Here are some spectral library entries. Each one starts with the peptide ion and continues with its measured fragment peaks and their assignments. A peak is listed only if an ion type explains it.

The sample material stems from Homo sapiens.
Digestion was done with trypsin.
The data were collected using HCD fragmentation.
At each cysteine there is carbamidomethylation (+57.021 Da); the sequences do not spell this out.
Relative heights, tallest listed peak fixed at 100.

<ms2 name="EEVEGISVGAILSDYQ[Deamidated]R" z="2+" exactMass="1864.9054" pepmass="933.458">
<peak_mz>175.12 229.12 231.10 241.08 259.09 286.14 340.15 358.16 467.22 669.28 782.36 966.50 1023.51 1122.58 1209.61 1379.71</peak_mz>
<rel_int>9.5 5.6 6.3 10.0 47.1 14.2 31.6 14.5 12.3 29.4 25.5 8.2 93.4 30.5 100.0 10.5</rel_int>
<ann>"y1" "internal EV" "a2" "b2-H2O" "b2" "internal VEG" "b3-H2O" "b3" "y3" "y5" "y6" "y8" "y9" "y10" "y11" "y13"</ann>
</ms2>
Conf.: near certain, 99%